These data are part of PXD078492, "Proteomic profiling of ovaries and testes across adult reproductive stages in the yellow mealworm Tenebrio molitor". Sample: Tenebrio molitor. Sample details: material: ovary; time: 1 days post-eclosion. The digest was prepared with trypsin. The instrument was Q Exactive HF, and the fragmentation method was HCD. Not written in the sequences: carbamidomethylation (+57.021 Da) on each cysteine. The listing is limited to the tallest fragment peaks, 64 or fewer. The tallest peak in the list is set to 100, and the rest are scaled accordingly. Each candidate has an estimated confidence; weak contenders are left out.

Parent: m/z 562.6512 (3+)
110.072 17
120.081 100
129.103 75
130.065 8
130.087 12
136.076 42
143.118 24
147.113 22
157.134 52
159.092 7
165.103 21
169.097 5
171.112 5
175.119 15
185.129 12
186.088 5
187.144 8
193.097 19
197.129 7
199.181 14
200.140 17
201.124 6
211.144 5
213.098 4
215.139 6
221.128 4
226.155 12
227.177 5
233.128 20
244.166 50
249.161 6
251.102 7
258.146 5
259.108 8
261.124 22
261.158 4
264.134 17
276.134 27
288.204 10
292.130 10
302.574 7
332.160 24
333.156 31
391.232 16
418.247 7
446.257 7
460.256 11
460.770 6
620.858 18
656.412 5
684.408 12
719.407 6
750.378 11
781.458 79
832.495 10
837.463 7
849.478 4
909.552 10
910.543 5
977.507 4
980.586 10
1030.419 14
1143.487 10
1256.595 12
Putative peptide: FQGIPYAKPPIGELR
Conf.: weak
Lower-ranked matches: FQGIPYAKPPLGELR - weak
I/L variants: identical fragment masses.
Observed mass: 1684.932 Da
Explained peaks (first sequence): immonium F at 120.081, immonium Y at 136.076, y1 at 175.119, b2-NH3 at 259.108, b2 at 276.134, y2 at 288.204, int. PYA at 332.160, b3 at 333.156, y7++ at 391.232, int. PYAK at 460.256, y11++ at 620.858, y6 at 684.408, y7 at 781.458, y8 at 909.552, y9 at 980.586